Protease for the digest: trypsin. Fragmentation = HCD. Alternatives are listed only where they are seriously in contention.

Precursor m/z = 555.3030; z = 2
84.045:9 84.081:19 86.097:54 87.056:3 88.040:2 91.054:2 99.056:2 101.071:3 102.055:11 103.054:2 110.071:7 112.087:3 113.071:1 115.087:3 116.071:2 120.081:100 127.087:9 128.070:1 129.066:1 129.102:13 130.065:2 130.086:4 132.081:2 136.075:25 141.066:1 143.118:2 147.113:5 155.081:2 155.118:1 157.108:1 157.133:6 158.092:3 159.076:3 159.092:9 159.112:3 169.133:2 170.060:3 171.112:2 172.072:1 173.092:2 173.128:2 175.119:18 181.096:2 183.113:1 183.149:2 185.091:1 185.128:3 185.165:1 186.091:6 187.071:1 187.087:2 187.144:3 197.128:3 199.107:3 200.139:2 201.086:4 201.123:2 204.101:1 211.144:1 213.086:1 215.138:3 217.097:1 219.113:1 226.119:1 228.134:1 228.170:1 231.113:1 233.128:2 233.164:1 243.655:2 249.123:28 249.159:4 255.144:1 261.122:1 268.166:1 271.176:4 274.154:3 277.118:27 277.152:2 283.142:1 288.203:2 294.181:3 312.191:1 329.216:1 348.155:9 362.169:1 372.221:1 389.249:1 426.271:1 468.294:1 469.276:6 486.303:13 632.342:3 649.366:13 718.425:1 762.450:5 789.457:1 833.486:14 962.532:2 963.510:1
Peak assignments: 84.045: immonium E-18, 86.097: immonium L/I, 102.055: immonium E, 112.087: immonium R-17, 120.081: immonium F, 136.075: immonium Y, 157.108: y1-18, 157.133: internal AI-28, 158.092: y1-17, 171.112: internal PT-28, 173.092: internal EA-28, 175.119: y1, 181.096: internal PT-18, 185.128: internal AI, 187.144: internal TL-28, 197.128: internal TL-18, 199.107: internal PT, 201.086: internal EA, 215.138: internal TL, 233.128: internal YP-28, 243.655: y4(2+), 249.123: a2, 261.122: internal YP, 271.176: y2-17, 277.118: b2, 288.203: y2, 294.181: internal PTL-18, 312.191: internal PTL, 348.155: b3, 362.169: internal YPT, 372.221: y3-17, 389.249: y3, 468.294: y4-18, 469.276: y4-17, 486.303: y4, 632.342: y5-17, 649.366: y5, 762.450: y6, 833.486: y7, 962.532: y8
Proposed peptide: FEAIYPTLR - high
PTMs: none; Bonds covered: 8 of 8; Order not fixed by the main ion series: none